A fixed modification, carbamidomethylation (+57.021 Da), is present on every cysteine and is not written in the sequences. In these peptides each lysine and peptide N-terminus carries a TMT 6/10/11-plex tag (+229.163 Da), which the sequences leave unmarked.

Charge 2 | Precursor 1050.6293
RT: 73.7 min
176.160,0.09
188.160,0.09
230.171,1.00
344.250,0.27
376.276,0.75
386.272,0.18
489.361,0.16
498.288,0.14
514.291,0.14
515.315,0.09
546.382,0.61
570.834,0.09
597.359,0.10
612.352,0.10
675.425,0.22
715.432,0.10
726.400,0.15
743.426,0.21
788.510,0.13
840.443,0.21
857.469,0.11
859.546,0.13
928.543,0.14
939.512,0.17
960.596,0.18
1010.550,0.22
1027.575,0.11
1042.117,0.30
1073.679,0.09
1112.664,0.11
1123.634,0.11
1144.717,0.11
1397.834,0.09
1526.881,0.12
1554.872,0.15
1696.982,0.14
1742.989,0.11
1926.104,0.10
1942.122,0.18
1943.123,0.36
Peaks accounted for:
cleaved tag	230.171
y1	376.276
y3	546.382
p-NH3^2+	1042.117
y4	675.425
b7-NH3	1010.550
b4	743.426
b5-NH3	840.443
y7	960.596
b1	386.272
b6-NH3	939.512
y2	489.361
b12	1554.872
b4-NH3	726.400
y14-H2O	1696.982
b2-NH3	498.288
b7^2+	514.291
y5	788.510
y6	859.546
a12	1526.881
b5	857.469
b7	1027.575
b8-NH3	1123.634
y9	1144.717
b9-H2O^2+	612.352
b3-NH3	597.359
a4	715.432
b8^2+	570.834
y8	1073.679
b2	515.315
Matches:
1. REVENVAITALEGLK (prob. 99%)
Modified residues: only the fixed ones; Molecular formula: C87[13C]8H164N22[15N]2O28; Theoretical neutral mass: 2099.2356 Da; Mass error: +4.0 ppm; From protein: Creatine kinase S-type, mitochondrial (Ckmt2, Q6P8J7); Position in protein: 186-200; Organism: Mus musculus; Measured neutral mass: 2099.244 Da

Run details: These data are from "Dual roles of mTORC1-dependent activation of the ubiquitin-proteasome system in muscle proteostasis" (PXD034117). Taxonomy: Mus musculus. Conditions of this sample: material: skeletal muscle. Protease for the digest: trypsin. The mass spectrometer used for acquisition was Q Exactive HF.